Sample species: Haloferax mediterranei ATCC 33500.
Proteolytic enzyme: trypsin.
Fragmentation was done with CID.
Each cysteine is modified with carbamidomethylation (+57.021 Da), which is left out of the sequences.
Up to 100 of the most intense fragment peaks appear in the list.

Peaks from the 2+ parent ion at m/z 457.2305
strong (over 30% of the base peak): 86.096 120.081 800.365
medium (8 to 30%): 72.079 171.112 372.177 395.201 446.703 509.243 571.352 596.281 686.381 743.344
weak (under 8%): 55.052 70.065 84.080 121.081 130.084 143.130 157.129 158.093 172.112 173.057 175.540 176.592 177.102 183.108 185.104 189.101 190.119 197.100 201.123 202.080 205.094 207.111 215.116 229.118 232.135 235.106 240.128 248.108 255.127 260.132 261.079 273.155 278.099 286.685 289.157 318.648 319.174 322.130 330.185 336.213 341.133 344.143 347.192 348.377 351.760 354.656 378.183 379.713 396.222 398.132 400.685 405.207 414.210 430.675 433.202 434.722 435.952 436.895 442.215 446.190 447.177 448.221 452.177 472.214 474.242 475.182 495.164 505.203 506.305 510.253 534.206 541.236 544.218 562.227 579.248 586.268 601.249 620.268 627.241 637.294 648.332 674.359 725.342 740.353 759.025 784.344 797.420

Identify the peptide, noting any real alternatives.
LGFSNYGR
Estimated probability: 0.99
Runners-up: none

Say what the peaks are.
395.20 [y3], 509.24 [y4], 255.13 [y4²⁺], 596.28 [y5], 743.34 [y6], 372.18 [y6²⁺], 800.37 [y7], 400.69 [y7²⁺], 171.11 [b2], 405.21 [b4], 158.09 [y1-NH3], 215.12 [y2-NH3], 378.18 [y3-NH3], 579.25 [y5-NH3], 725.34 [y6-H2O], 448.22 [parent-H2O²⁺], 177.10 [internal GF-CO], 202.08 [internal SN], 205.09 [internal GF], 207.11 [internal FS-CO], 235.11 [internal FS], 86.10 [immonium L/I], 120.08 [immonium F]

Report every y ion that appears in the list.
y3, y4, y5, y6 and y7.